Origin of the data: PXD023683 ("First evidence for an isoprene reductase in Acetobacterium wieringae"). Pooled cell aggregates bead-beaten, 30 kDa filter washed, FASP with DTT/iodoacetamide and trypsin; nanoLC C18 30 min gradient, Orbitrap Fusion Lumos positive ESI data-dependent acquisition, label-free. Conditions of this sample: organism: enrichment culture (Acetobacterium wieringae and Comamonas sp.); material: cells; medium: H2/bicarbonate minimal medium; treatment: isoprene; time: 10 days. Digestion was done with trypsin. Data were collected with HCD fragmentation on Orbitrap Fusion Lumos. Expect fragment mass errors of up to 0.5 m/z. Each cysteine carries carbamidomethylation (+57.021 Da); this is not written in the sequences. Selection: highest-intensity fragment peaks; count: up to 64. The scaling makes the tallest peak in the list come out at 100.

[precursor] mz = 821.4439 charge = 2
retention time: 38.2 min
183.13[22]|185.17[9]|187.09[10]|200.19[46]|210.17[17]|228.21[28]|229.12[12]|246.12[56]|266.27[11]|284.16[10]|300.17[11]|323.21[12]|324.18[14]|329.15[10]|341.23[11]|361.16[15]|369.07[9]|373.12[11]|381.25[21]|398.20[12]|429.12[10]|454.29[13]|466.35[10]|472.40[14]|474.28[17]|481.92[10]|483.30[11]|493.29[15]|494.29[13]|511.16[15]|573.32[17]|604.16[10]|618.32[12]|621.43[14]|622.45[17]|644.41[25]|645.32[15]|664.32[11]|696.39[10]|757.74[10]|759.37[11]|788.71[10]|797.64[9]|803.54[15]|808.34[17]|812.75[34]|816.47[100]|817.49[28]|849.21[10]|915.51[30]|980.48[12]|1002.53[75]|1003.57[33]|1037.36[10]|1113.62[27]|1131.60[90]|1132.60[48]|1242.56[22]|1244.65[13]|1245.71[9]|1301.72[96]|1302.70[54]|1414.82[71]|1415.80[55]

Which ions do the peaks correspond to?
  246.12 y2 +AR
  361.16 y3 +D
  474.28 y4 +L
  573.32 y5 +V
  644.41 y6 +A
  759.37 y7 +D
  816.47 y8 +G
  915.51 y9 +V
  1002.53 y10 +S
  1131.60 y11 +E
  1244.65 y12 +I
  1301.72 y13 +G
  1414.82 y14 +I
  757.74 y15²⁺ +V
  228.21 b2 +QV
  341.23 b3 +I
  398.20 b4 +G
  1113.62 y11-H2O
  210.17 b2-H2O
  323.21 b3-H2O
  324.18 b3-NH3
  381.25 b4-NH3
  622.45 b6-H2O
  980.48 b10-H2O
  200.19 a2
  483.30 a5
  812.75 p-H2O²⁺
  817.49 y8 isotope
  1003.57 y10 isotope
  1132.60 y11 isotope
  1245.71 y12 isotope
  1302.70 y13 isotope
  1415.80 y14 isotope

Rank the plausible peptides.
QVIGIESVGDAVLDAR [99%]

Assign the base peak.
m/z 816.47 is identified as y8, representing the last 8 residues (GDAVLDAR), charge 1+.

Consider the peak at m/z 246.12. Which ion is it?
Ion y2 is the peak at m/z 246.12: the last 2 residues (AR), charge 1+.